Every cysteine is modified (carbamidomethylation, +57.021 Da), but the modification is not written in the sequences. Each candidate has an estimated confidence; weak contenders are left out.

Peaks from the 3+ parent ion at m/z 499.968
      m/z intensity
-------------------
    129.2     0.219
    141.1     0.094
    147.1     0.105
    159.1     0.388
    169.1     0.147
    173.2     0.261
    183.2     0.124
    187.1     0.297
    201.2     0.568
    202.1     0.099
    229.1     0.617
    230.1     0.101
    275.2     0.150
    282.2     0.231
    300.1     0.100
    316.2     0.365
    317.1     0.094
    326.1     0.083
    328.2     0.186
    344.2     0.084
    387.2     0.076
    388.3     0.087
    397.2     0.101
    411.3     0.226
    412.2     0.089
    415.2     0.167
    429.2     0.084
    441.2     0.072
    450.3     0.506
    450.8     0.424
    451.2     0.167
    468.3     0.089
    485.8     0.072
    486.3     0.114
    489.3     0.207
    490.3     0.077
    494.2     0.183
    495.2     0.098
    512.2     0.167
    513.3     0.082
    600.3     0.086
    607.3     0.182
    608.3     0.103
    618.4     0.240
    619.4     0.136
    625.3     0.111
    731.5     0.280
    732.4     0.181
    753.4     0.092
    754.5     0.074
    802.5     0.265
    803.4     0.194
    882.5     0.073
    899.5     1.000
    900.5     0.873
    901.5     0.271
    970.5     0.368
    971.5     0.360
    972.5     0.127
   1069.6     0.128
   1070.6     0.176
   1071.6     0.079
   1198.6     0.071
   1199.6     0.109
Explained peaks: y1 at 147.1, a2 at 173.2, b2-H2O at 183.2, b2 at 201.2, y2 at 275.2, b3-H2O at 282.2, b3 at 300.1, y3 at 388.3, b4-H2O at 411.3, b4 at 429.2, y8++ at 450.3, y9++ at 486.3, y4 at 489.3, y4 iso1 at 490.3, precursor-H2O+++ at 494.2, y11++ or y5-H2O at 600.3, y5 at 618.4, y6 at 731.5, y7 at 802.5, y8-NH3 at 882.5, y8 at 899.5, y9 at 970.5, y10 at 1069.6, y11 at 1198.6
Hits:
  ISVEVAPALETIKK, probability 99%
Elemental formula: C68H120N16O21
Theoretical neutral mass: 1496.8814 Da
Matched intensity: 43%
Cleavages seen: 12 of 13
From protein: Caffeoyl-CoA O-methyltransferase (Tery_2976, Q110E0)
Taxon: Trichodesmium erythraeum
Neutral mass: 1496.882 Da
Order taken from the database: I1-S2

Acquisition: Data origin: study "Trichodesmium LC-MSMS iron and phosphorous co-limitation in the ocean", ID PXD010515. Derived from Trichodesmium erythraeum IMS101. The enzyme used for digestion was trypsin. Recorded on Orbitrap Fusion. Low-resolution MS/MS; allow 0.5 m/z on fragment masses.